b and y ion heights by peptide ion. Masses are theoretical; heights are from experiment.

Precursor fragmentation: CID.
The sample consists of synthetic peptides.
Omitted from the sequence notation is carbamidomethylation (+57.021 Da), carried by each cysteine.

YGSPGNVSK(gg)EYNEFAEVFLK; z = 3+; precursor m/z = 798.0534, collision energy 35
```text
260.197, int 10 <y2>
308.124, int 60 <b3>
407.265, int 60 <y3>
506.334, int 60 <y4>
548.787, int 20 <y9^2>
576.241, int 10 <b6>
630.319, int 50 <y10^2>
635.376, int 90 <y5>
648.796, int 10 <b11^2>
675.310, int 110 <b7>
694.840, int 10 <y11^2>
705.818, int 10 <b12^2>
706.413, int 210 <y6>
762.342, int 30 <b8>
770.339, int 70 <b13^2>
815.909, int 30 <y12^2>
843.873, int 30 <b14^2>
853.482, int 260 <y7>
859.425, int 360 <y13^2>
879.392, int 10 <b15^2>
908.959, int 30 <y14^2>
943.913, int 20 <b16^2>
965.981, int 70 <y15^2>
982.524, int 120 <y8>
993.447, int 20 <b17^2>
994.492, int 40 <y16^2>
1004.480, int 20 <b9>
1043.018, int 999 <y17^2>
1066.982, int 20 <b18^2>
1086.534, int 50 <y18^2>
1096.567, int 140 <y9>
1115.045, int 50 <y19^2>
1123.524, int 10 <b19^2>
1133.522, int 30 <b10>
1259.631, int 40 <y10>
1296.585, int 10 <b11>
1388.673, int 20 <y11>
```

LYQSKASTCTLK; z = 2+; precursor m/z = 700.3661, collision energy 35
```text
260.197, int 40 <y2>
277.155, int 120 <b2>
361.245, int 60 <y3>
389.708, int 10 <b7^2>
405.213, int 110 <b3>
454.747, int 30 <y8^2>
492.245, int 120 <b4>
498.263, int 20 <y9^2>
521.275, int 100 <y4>
562.292, int 250 <y10^2>
620.340, int 100 <b5>
622.323, int 140 <y5>
627.313, int 20 <b11^2>
643.824, int 330 <y11^2>
691.377, int 729 <b6>
709.355, int 290 <y6>
778.409, int 40 <b7>
780.392, int 999 <y7>
879.457, int 40 <b8>
908.487, int 280 <y8>
995.519, int 639 <y9>
1039.488, int 20 <b9>
1123.578, int 200 <y10>
1140.535, int 50 <b10>
1253.620, int 80 <b11>
```

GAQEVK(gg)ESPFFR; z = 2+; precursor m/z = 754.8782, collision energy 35
```text
257.124, int 50 <b3>
322.187, int 80 <y2>
386.167, int 140 <b4>
428.712, int 40 <b7^2>
469.256, int 80 <y3>
472.228, int 10 <b8^2>
485.235, int 320 <b5>
512.764, int 70 <y7^2>
562.298, int 80 <y8^2>
566.309, int 989 <y4>
626.820, int 40 <y9^2>
653.341, int 989 <y5>
690.849, int 170 <y10^2>
726.367, int 150 <y11^2>
727.373, int 410 <b6>
782.383, int 869 <y6>
856.416, int 350 <b7>
943.448, int 420 <b8>
1024.521, int 999 <y7>
1040.501, int 20 <b9>
1123.589, int 300 <y8>
1187.569, int 70 <b10>
1252.632, int 150 <y9>
1334.638, int 170 <b11>
```

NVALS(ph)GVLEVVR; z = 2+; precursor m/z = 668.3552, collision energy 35
```text
214.119, int 270 <b2>
274.187, int 210 <y2>
285.156, int 300 <b3>
357.729, int 10 <y6^2>
373.256, int 549 <y3>
386.240, int 30 <y7^2>
398.240, int 130 <b4>
469.739, int 20 <y8^2>
502.298, int 589 <y4>
526.281, int 50 <y9^2>
561.800, int 280 <y10^2>
565.238, int 120 <b5>
611.334, int 350 <y11^2>
615.382, int 999 <y5>
622.260, int 130 <b6>
714.451, int 70 <y6>
721.328, int 230 <b7>
771.472, int 270 <y7>
834.412, int 100 <b8>
938.471, int 450 <y8>
963.455, int 160 <b9>
1051.555, int 270 <y9>
1062.523, int 190 <b10>
1122.592, int 629 <y10>
1161.592, int 160 <b11>
1221.660, int 10 <y11>
```

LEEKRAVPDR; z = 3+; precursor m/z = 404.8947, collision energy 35
```text
175.119, int 190 <y1>
194.103, int 20 <y3^2>
243.134, int 200 <b2>
279.156, int 10 <y5^2>
328.690, int 30 <b5^2>
357.206, int 80 <y6^2>
364.208, int 20 <b6^2>
372.177, int 60 <b3>
387.199, int 420 <y3>
413.743, int 60 <b7^2>
421.254, int 300 <y7^2>
486.267, int 999 <y4>
500.271, int 10 <b4>
519.783, int 170 <b9^2>
550.296, int 849 <y9^2>
557.304, int 50 <y5>
713.405, int 20 <y6>
826.478, int 20 <b7>
```